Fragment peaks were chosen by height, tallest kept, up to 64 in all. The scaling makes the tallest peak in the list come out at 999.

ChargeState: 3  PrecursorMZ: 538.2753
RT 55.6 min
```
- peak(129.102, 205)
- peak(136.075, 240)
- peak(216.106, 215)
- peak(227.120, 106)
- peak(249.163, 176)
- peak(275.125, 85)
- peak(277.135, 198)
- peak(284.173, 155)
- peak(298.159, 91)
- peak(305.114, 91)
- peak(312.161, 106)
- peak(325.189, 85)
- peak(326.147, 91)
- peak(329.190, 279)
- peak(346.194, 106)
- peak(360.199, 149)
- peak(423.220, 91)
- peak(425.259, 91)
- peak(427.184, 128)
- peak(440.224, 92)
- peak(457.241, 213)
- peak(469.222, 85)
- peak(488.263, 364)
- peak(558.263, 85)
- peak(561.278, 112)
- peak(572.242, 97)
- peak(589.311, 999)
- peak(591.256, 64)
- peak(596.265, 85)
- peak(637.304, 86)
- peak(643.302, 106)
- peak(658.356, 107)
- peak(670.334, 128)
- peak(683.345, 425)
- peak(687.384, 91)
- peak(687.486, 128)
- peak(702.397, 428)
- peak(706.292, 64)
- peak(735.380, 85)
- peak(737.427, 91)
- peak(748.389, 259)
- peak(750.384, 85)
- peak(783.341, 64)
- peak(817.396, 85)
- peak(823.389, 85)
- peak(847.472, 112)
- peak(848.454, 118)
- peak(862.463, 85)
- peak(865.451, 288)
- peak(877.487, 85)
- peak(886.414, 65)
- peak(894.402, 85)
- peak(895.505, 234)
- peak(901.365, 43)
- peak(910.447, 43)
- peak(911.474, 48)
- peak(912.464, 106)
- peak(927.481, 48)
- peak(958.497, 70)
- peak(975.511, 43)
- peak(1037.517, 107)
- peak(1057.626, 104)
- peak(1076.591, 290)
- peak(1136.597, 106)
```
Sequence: TNLQYQYLTQQGR [secure]
Calculated mass: 1611.8005 Da | Precursor mass error: +2.2 ppm | Intensity explained: 35% | Bond coverage: 7 of 12 | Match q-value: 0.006 | Measured neutral mass: 1611.804 Da
Fragment assignments: y3 +QGR (360.20) | y4 +Q (488.26) | y5 +T (589.31) | y6 +L (702.40) | y7 +Y (865.45) | b3 +TNL (329.19) | b4 +Q (457.24) | y8-H2O (975.51) | b3-NH3 (312.16) | b4-NH3 (440.22) | b7-NH3 (894.40) | imm. Y (136.08)

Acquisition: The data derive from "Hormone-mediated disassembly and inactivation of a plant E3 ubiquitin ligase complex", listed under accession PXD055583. Source organism: Arabidopsis thaliana. Digestion enzyme: trypsin. MS instrument: TripleTOF 5600.